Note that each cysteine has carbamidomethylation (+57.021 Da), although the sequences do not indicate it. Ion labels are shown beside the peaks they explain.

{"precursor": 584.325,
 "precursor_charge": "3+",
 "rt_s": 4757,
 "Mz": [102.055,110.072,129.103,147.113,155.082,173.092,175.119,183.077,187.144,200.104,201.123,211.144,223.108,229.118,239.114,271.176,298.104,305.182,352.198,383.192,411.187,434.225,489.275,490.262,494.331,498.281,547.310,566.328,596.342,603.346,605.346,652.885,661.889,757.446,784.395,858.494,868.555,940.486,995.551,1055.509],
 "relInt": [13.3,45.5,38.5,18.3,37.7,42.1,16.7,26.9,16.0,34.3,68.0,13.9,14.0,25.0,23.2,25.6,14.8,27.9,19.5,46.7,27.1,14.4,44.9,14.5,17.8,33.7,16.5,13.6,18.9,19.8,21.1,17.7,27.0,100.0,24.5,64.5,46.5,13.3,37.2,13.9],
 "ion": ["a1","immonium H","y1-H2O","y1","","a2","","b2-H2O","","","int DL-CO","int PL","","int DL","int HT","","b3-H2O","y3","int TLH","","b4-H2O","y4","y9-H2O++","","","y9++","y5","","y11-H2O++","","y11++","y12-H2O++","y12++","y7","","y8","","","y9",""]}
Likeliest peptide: EADLITLHTPLLEGTK (99%)
PTMs: none; Share of listed intensity explained: 69%; Cleavages seen: 9 of 15

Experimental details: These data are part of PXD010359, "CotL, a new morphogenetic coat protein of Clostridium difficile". The sample was taken from Clostridioides difficile 630. Sample details: strain: 630; material: spores; extract: total spore proteins, urea 8 M. Proteolysis was carried out with trypsin. Which instrument and fragmentation? Q Exactive HF and HCD.